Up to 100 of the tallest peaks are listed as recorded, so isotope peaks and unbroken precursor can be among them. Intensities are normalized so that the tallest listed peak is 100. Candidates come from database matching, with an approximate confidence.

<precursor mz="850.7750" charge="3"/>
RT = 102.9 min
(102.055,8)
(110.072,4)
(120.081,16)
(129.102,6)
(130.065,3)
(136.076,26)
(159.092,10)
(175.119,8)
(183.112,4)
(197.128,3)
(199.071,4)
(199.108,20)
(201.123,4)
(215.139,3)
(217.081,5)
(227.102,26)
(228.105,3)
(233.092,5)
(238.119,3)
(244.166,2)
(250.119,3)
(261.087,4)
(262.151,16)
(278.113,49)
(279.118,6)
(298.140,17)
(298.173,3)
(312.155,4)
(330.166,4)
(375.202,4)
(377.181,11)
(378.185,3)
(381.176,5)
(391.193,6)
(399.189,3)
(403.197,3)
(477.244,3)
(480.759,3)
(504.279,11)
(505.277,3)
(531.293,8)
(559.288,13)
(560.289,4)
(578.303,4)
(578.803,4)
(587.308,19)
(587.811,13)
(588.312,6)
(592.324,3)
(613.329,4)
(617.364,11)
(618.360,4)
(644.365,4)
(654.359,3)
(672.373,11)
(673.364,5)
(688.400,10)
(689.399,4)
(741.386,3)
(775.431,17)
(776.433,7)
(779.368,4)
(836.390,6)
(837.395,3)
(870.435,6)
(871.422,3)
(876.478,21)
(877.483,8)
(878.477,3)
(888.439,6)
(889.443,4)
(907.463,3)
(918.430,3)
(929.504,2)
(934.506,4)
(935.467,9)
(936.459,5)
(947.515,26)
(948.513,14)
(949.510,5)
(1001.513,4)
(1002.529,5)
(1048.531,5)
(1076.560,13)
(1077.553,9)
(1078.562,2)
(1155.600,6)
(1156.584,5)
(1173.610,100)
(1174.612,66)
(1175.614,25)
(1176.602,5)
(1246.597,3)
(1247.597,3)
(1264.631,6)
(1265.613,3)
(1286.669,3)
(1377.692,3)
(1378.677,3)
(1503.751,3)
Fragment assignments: 102.055: imm E, 120.081: imm F, 136.076: imm Y, 175.119: y1, 183.112: int. LS-18, 197.128: int. VP, 199.071: int. SE-18, 199.108: int. PT, 201.123: int. LS, 217.081: int. SE, 227.102: int. PE, 228.105: int. PE iso1, 250.119: a2, 261.087: b2-17, 262.151: y2, 278.113: b2, 279.118: b2 iso1, 298.140: int. PEA, 312.155: int. LSE-18, 330.166: int. LSE, 377.181: b3, 378.185: b3 iso1, 391.193: y3, 399.189: int. PEAT, 403.197: int. PTGF, 504.279: y4, 505.277: y4 iso1, 559.288: int. PTGFGV, 560.289: int. PTGFGV iso1, 578.303: y11-18^2, 578.803: y11-18^2 iso1, 587.308: y11^2, 587.811: y11^2 iso1, 588.312: y11^2 iso2, 617.364: y5, 688.400: y6, 689.399: y6 iso1, 775.431: y7, 776.433: y7 iso1, 779.368: b7, 836.390: b8, 837.395: b8 iso1, 876.478: y8, 877.483: y8 iso1, 907.463: a9, 918.430: b9-17, 929.504: y9-18, 935.467: b9, 947.515: y9, 948.513: y9 iso1, 949.510: y9 iso2, 1048.531: b10, 1076.560: y10, 1155.600: y11-18, 1156.584: y11-17, 1173.610: y11, 1174.612: y11 iso1, 1175.614: y11 iso2, 1246.597: b12-18, 1247.597: b12-17, 1264.631: b12, 1377.692: b13
Best hit: YNVPTGFGVLSEIPEATSAILESR
Confidence in the match: near certain
Also possible: none in contention
Modified residues: none
Chemical formula: C114H180N28O38
Error: +0.7 ppm
Protein: PAT complex subunit CCDC47 (Dmel\CG17593, Q9VQR9)
Measured neutral mass: 2549.303 Da
Order not shown by the fragments: Y1-N2, P4-F7, S11-E12

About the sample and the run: Organism of origin: Drosophila melanogaster. The proteins underwent trypsin digestion. Peptides were fragmented with HCD and the spectra were recorded on Q Exactive.